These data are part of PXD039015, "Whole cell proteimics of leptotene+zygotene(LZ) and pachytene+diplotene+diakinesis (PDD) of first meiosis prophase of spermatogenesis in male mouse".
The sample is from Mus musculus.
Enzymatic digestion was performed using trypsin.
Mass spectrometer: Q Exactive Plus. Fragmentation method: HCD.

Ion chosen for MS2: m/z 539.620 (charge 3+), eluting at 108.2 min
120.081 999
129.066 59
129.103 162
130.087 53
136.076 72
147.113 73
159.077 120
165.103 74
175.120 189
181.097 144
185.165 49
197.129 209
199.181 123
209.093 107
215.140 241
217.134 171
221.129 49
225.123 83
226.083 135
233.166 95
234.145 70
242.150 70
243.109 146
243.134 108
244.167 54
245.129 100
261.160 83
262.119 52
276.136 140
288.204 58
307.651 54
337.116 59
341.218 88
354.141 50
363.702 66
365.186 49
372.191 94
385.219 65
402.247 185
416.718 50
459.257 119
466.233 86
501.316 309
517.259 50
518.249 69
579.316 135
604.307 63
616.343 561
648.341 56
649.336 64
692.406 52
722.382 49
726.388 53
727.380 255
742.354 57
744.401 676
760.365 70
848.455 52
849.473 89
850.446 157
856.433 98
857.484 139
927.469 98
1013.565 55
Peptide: ELFQNQLQDVNLR
Confidence: near certain
Molecular formula: C70H113N21O23
Monoisotopic mass: 1615.8318 Da
Matched intensity: 57%
Backbone bonds with an ion: 8 of 12
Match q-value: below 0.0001
Protein: Dipeptidase 3 (Dpep3, Q9DA79)
Position in protein: 103-115
Precursor neutral mass: 1615.838 Da
Order not shown by the fragments: E1-L2, F3-Q6
Assignments:
175.12: y1
288.20: y2
402.25: y3
501.32: y4
616.34: y5
744.40: y6
857.48: y7
243.13: b2
760.37: b6
385.22: y3-NH3
726.39: y6-H2O
727.38: y6-NH3
363.70: y6-H2O^2
225.12: b2-H2O
372.19: b3-H2O
742.35: b6-H2O
215.14: a2
233.17: LF-CO internal
242.15: QL internal
243.11: QN internal
261.16: LF internal
276.14: FQ internal
120.08: imm(F)